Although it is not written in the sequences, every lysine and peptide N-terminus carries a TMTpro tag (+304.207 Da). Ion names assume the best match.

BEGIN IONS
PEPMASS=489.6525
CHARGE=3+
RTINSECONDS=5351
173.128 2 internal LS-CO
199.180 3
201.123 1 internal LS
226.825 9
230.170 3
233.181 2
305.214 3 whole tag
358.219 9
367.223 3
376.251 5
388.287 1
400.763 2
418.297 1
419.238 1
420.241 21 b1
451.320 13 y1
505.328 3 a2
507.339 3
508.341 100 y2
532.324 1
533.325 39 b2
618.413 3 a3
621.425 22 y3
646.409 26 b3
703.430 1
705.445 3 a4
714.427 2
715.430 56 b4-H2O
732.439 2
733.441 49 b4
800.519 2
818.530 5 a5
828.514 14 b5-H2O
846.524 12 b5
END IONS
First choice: DLLSLIGK (0.99)
Modifications: only the fixed ones; Elemental formula: C55[13C]14H121N11[15N]4O18; Calculated monoisotopic mass: 1465.9365 Da; Precursor mass error: -0.6 ppm; Backbone bonds with an ion: 7 of 7; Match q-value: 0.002; Taxon: Bdellovibrio bacteriovorus

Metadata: Source organism: Bdellovibrio bacteriovorus HD100. Cleavage enzyme: trypsin. Acquisition instrument: Orbitrap Fusion Lumos.